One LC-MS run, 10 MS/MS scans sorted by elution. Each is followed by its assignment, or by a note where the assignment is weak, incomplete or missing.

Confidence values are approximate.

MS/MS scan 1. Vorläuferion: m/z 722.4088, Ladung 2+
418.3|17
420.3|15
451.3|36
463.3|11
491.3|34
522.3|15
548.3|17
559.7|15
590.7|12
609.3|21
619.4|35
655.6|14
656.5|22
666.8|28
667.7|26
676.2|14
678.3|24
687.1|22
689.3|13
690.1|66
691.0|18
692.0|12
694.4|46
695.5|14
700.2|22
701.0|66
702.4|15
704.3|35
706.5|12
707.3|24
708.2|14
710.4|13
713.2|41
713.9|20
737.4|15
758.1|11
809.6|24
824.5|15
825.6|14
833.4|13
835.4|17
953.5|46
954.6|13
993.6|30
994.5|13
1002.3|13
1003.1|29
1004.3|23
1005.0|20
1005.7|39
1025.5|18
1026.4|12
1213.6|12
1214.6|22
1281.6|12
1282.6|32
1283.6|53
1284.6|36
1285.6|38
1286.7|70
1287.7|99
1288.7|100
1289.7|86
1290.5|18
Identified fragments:
- y1, 451.3
- a1, 463.3
- b1, 491.3
- y2, 522.3
- y3, 609.3
- b3-H2O, 689.3
- b3, 707.3
- b3 isotope, 708.2
- parent-H2O++, 713.2
- y4, 737.4
- b4, 835.4
- y6, 953.5
- y6 isotope, 954.6
- b6, 993.6
- b6 isotope, 994.5
What it could be:
1. [TMTpro]-WSEQSAK[TMTpro] (prob. 65%)
Observed mass: 1442.803 Da

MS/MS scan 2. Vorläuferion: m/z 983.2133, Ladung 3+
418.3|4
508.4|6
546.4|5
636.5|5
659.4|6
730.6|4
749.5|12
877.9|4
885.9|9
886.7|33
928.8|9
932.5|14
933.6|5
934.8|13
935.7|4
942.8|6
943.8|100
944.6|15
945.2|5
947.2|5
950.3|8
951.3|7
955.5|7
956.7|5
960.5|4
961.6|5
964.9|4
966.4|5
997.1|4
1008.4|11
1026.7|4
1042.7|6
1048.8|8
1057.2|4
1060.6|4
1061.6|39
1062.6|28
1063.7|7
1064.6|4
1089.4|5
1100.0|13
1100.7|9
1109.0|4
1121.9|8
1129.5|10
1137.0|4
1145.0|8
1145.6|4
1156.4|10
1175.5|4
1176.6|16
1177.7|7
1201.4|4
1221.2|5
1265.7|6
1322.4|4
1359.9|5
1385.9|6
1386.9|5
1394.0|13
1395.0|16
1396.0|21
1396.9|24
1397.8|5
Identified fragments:
- b1, 418.3
- y2, 508.4
- b2, 546.4
- y3, 636.5
- b3, 659.4
- b4, 730.6
- y4, 749.5
- b10++, 885.9
- b6, 932.5
- b6 isotope, 933.6
- b11++, 943.8
- y12++, 1008.4
- b13++, 1042.7
- b7, 1061.6
- y7, 1062.6
- y7 isotope, 1063.7
- b14++, 1100.0
- b15++, 1156.4
- b8, 1175.5
- y17++, 1265.7
What it could be:
1. [TMTpro]-LQIASDENYK[TMTpro]DPTN[Deamidated]LQGK[TMTpro] (prob. 75%)
2. [TMTpro]-LQIASDEN[Deamidated]YK[TMTpro]DPTNLQGK[TMTpro] (prob. 15%)
3. [TMTpro]-LQIASDENYK[TMTpro]DPTNLQGK[TMTpro] isolated at M+1 (prob. 5%)
Protein match: Spectrin alpha chain, non-erythrocytic 1 (SPTAN1, Q13813)
Observed mass: 2946.618 Da

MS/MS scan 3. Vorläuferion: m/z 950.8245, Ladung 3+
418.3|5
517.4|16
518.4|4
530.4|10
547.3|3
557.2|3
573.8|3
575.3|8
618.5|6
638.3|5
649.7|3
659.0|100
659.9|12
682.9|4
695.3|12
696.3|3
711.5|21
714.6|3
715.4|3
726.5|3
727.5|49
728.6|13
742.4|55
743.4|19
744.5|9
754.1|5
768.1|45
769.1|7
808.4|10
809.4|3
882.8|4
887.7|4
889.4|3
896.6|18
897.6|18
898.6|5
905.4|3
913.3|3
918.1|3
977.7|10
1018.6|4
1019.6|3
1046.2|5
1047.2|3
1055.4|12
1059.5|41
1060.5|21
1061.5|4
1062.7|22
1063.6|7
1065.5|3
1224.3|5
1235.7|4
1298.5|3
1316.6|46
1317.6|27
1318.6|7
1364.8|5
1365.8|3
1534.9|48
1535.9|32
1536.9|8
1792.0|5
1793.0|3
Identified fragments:
- b1, 418.3
- b2, 517.4
- b2 isotope, 518.4
- y10++, 530.4
- y11++, 573.8
- y13++, 659.0
- b12++, 711.5
- y14++, 715.4
- b4, 727.5
- b4 isotope, 728.6
- y7, 742.4
- y7 isotope, 743.4
- b13++, 768.1
- y16++, 808.4
- b16-H2O++, 887.7
- y8, 889.4
- b16++, 896.6
- b6, 897.6
- b6 isotope, 898.6
- y20++, 977.7
- b19-H2O++, 1046.2
- b19++, 1055.4
- y10, 1059.5
- y10 isotope, 1060.5
- y22++, 1062.7
- b10, 1235.7
- y13, 1316.6
- y13 isotope, 1317.6
- b11, 1364.8
- b11 isotope, 1365.8
- b13, 1534.9
- b13 isotope, 1535.9
- b16, 1792.0
- b16 isotope, 1793.0
What it could be:
1. [TMTpro]-IVPLP[Oxidation]GPP[Oxidation]GAEGLP[Oxidation]GSP[Oxidation]GFP[Oxidation]GPQGDR (prob. 35%)
Observed mass: 2849.452 Da

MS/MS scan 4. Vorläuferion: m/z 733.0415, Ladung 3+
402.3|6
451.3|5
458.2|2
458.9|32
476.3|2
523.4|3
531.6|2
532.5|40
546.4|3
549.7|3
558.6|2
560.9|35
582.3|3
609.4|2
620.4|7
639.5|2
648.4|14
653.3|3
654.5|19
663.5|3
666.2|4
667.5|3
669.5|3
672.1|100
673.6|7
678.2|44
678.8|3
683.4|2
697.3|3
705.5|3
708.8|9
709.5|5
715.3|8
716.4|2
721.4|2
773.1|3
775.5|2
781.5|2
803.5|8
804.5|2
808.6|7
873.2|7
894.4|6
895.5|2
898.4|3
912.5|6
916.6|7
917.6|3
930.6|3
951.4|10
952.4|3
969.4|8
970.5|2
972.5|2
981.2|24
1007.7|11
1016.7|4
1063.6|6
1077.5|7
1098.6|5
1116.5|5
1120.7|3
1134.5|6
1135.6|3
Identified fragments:
- b6++, 458.9
- b7++, 532.5
- b3, 546.4
- b8++, 560.9
- y5, 582.3
- y6, 653.3
- b11++, 708.8
- b5, 803.5
- b5 isotope, 804.5
- b6, 916.6
- b6 isotope, 917.6
- b16++, 981.2
- b17-H2O++, 1007.7
- b7, 1063.6
- y10, 1077.5
- b8, 1120.7
- y11, 1134.5
- y11 isotope, 1135.6
What it could be:
1. [TMTpro]-AVAEQLFGPQAQAEN[Deamidated]TAF (prob. 85%)
Mods: a TMTpro tag on the N-terminus and deamidation on N15
Molecular formula: C92[13C]7H150N22[15N]2O32
Theoretical neutral mass: 2196.1024 Da
Protein match: Retinaldehyde-binding protein 1 (RLBP1, P12271)
Observed mass: 2196.103 Da

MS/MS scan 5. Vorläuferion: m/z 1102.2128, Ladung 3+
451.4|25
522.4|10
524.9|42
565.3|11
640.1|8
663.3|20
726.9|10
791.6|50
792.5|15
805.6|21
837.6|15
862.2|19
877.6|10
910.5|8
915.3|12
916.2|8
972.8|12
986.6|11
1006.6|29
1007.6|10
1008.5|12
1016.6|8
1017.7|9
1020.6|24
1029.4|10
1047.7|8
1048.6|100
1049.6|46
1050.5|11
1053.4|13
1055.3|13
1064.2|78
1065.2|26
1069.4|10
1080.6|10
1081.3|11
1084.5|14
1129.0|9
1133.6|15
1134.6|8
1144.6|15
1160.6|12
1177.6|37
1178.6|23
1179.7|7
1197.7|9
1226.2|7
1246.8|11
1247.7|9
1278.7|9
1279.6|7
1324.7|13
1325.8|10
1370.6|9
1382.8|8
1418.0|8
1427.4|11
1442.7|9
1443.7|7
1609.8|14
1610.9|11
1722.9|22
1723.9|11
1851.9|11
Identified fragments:
- y1, 451.4
- y6++, 524.9
- y2, 565.3
- y9++, 726.9
- y4, 791.6
- y4 isotope, 792.5
- b12++, 805.6
- b13++, 862.2
- b6, 877.6
- b7, 1006.6
- b7 isotope, 1007.6
- y6, 1048.6
- y6 isotope, 1049.6
- b16++, 1064.2
- b17++, 1129.0
- y7-NH3, 1160.6
- y7, 1177.6
- y7 isotope, 1178.6
- y8, 1324.7
- y8 isotope, 1325.8
- y20++ or b21++, 1370.6
- b22-H2O++, 1418.0
- b22++, 1427.4
- b12, 1609.8
- b12 isotope, 1610.9
- b13, 1722.9
- b13 isotope, 1723.9
- b14, 1851.9
What it could be:
1. [TMTpro]-MAGVTLESC[Carbamidomethyl]QDIIEQFEPC[Carbamidomethyl]PENK[TMTpro] isolated at M+1 (prob. 99%)
Mods: a TMTpro tag on the N-terminus, carbamidomethylation on C9, carbamidomethylation on C19 and a TMTpro tag on K23
Molecular formula: C129[13C]14H229N31[15N]4O47S3
Theoretical neutral mass: 3302.6118 Da
Protein match: 1-phosphatidylinositol 4,5-bisphosphate phosphodiesterase eta-2 (PLCH2, O75038)
Observed mass: 3303.617 Da (M+1 peak)

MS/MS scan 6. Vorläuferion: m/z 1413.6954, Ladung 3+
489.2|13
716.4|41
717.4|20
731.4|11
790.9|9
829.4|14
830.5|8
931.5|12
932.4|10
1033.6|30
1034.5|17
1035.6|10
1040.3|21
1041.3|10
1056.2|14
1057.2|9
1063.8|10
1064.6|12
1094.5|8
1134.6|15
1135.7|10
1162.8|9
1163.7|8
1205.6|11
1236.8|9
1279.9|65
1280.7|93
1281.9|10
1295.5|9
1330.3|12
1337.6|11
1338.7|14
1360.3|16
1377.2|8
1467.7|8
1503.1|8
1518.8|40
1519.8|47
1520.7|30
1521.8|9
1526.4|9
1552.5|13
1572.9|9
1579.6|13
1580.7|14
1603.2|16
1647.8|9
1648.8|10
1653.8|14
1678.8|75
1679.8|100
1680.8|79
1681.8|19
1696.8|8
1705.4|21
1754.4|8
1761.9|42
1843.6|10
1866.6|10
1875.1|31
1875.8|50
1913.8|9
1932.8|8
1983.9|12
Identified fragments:
- y4, 489.2
- y6, 716.4
- y6 isotope, 717.4
- b4, 731.4
- b11++, 790.9
- y7, 829.4
- y7 isotope, 830.5
- b6, 931.5
- y9, 1033.6
- y9 isotope, 1034.5
- y19++, 1056.2
- b7, 1094.5
- y10, 1134.6
- y10 isotope, 1135.7
- y21++, 1162.8
- y11, 1205.6
- y23++, 1279.9
- b20++, 1295.5
- b9, 1338.7
- b21++, 1360.3
- y25-NH3++ or y25-H2O++, 1377.2
- b10, 1467.7
- y14, 1518.8
- y14 isotope, 1519.8
- b25++, 1552.5
- b11, 1580.7
- b26++, 1603.2
- y15, 1647.8
- y15 isotope, 1648.8
- y29++, 1653.8
- b12, 1679.8
- b12 isotope, 1680.8
- b31++, 1875.1
- b14, 1913.8
What it could be:
1. [TMTpro]-ESPLSLYN[Deamidated]EELVSM[Oxidation]NVQGDYEPTDATGFININSLR isolated at M+2 (prob. 80%)
2. [TMTpro]-ESPLSLYNEELVSM[Oxidation]N[Deamidated]VQGDYEPTDATGFININSLR isolated at M+2 (prob. 5%)
Protein match: Argininosuccinate synthase (ASS1, P00966)
Observed mass: 4238.064 Da (M+2 peak)

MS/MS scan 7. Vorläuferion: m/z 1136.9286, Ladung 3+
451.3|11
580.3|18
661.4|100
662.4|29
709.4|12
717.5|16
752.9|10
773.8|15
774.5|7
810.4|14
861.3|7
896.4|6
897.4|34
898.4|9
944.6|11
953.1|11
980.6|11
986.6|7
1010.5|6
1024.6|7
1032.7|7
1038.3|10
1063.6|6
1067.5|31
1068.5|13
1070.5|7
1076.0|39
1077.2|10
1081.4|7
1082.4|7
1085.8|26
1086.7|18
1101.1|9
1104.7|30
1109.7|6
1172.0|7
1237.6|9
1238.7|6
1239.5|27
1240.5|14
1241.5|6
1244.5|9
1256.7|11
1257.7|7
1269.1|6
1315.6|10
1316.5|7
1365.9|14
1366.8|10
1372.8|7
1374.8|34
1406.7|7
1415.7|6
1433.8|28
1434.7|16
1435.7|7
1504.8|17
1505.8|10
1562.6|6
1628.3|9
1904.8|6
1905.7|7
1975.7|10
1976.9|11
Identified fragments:
- y1, 451.3
- y2, 580.3
- b3, 661.4
- b3 isotope, 662.4
- y3, 709.4
- y11++, 717.5
- y12++, 752.9
- y4, 810.4
- b13++, 896.4
- y5, 897.4
- y5 isotope, 898.4
- b14++, 953.1
- y16++, 980.6
- y6, 1010.5
- y7, 1067.5
- y7 isotope, 1068.5
- y18++, 1085.8
- y9, 1237.6
- y9 isotope, 1238.7
- b8, 1239.5
- b8 isotope, 1240.5
- b21++, 1256.7
- y23-H2O++, 1365.9
- y23++, 1374.8
- y11, 1433.8
- y11 isotope, 1434.7
- y12, 1504.8
- y12 isotope, 1505.8
- b11, 1562.6
- b14, 1904.8
- b14 isotope, 1905.7
What it could be:
1. [TMTpro]-NLEPC[Trioxidation]DNTPIIDNIAPVVAGISTEEK[TMTpro] (prob. 80%)
Observed mass: 3407.764 Da

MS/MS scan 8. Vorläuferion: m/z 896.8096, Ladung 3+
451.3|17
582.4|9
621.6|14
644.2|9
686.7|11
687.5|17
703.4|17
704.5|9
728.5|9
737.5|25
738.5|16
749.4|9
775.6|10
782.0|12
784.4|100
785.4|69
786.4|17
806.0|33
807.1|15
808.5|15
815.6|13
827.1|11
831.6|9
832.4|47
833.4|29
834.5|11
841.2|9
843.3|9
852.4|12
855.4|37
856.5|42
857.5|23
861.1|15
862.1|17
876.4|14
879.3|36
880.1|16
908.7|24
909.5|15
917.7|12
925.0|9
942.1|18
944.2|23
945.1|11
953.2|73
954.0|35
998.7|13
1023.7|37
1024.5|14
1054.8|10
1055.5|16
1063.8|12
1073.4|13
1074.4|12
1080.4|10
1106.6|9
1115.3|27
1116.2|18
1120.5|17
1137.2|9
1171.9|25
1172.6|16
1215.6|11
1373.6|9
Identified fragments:
- b4, 703.4
- b4 isotope, 704.5
- b12-H2O++, 728.5
- b12++, 737.5
- y7, 784.4
- b13-H2O++, 808.5
- b5, 832.4
- b5 isotope, 833.4
- y8, 855.4
- b14++, 861.1
- b15++, 917.7
- b16++, 953.2
- y10, 1055.5
- y11, 1215.6
What it could be:
1. [TMTpro]-ALN[Deamidated]VEPDGTGLTC[Carbamidomethyl]SLAPNIISQL (prob. 85%)
Mods: a TMTpro tag on the N-terminus, deamidation on N3 and carbamidomethylation on C13
Molecular formula: C110[13C]7H195N27[15N]2O40S
Theoretical neutral mass: 2687.4012 Da
Protein match: Peroxiredoxin-5, mitochondrial (PRDX5, P30044)
Observed mass: 2687.407 Da

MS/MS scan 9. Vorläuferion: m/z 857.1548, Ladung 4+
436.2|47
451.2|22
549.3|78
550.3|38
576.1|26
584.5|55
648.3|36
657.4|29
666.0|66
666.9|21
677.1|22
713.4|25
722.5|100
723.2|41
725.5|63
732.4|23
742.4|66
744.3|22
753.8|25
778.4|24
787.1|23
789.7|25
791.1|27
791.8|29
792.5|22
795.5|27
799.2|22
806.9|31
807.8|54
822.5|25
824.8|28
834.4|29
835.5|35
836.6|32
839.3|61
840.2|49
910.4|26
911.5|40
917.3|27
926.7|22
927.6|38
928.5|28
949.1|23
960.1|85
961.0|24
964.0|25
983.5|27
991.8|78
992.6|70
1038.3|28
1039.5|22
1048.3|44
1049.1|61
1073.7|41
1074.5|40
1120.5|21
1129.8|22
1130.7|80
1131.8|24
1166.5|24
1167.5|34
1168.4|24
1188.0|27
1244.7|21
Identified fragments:
- y3, 436.2
- y4, 549.3
- y4 isotope, 550.3
- y5, 648.3
- b4 or b10++, 722.5
- y6, 795.5
- y7 or a6, 910.4
- y15++, 927.6
- y16++, 991.8
- y17++, 1048.3
- b16++, 1073.7
- y18++ or b17++, 1129.8
- y9, 1166.5
- b8, 1167.5
- b8 isotope, 1168.4
What it could be:
1. [TMTpro]-DSSQSENDYLQDC[Carbamidomethyl]LDAIQQDFVIFNR isolated at M+1 (prob. 98%)
Mods: a TMTpro tag on the N-terminus and carbamidomethylation on C13
Molecular formula: C140[13C]7H223N37[15N]2O53S
Theoretical neutral mass: 3423.5850 Da
Protein match: Serine/threonine-protein kinase 32C (STK32C, Q86UX6)
Observed mass: 3424.590 Da (M+1 peak)

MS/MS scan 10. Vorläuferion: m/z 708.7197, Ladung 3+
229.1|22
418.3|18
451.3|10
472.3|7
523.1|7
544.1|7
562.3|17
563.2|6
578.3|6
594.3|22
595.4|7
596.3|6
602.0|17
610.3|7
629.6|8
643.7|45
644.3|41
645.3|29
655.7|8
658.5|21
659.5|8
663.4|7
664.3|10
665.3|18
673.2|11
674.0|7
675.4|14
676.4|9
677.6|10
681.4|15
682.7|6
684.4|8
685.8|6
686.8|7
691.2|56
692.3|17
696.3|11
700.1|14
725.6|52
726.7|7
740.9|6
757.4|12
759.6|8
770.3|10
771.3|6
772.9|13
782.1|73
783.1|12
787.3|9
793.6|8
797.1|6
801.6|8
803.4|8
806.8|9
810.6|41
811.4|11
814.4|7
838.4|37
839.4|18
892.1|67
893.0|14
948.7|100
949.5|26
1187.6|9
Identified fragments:
- y2, 229.1
- b1, 418.3
- y5, 562.3
- y5 isotope, 563.2
- b8++, 594.3
- b9++, 643.7
- b3, 644.3
- y6, 675.4
- b10++, 725.6
- b4, 757.4
- b11-H2O++, 772.9
- b11++, 782.1
- b12-H2O++, 801.6
- b12++, 810.6
- b5, 814.4
- y7, 838.4
- y7 isotope, 839.4
- b13++, 892.1
- b14++, 948.7
- b8, 1187.6
What it could be:
1. [TMTpro]-IPELGEEDVYIGYLPL (prob. 90%)
Mods: a TMTpro tag on the N-terminus
Molecular formula: C94[13C]7H155N17[15N]2O30
Theoretical neutral mass: 2123.1363 Da
Protein match: Fatty acid CoA ligase Acsl3 (ACSL3, O95573)
Observed mass: 2123.137 Da

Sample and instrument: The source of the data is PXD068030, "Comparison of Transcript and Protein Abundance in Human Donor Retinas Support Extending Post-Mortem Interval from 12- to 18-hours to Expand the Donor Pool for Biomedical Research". Source species: Homo sapiens. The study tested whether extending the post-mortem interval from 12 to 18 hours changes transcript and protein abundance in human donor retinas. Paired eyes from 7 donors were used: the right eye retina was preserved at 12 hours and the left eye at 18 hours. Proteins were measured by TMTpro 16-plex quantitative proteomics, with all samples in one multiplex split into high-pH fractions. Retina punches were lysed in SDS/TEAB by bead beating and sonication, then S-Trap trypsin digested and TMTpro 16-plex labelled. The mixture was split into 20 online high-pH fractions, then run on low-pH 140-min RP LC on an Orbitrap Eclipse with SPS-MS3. Experimental condition: material: retina (macular punch inferior to fovea); mixed in multiplex: post-mortem interval 12 h and 18 h, 7 donors; fraction: high pH fraction 24% acetonitrile. The peptides result from digestion with trypsin. MS/MS on Orbitrap Eclipse, fragmentation by CID. Fragment tolerance: 0.5 m/z.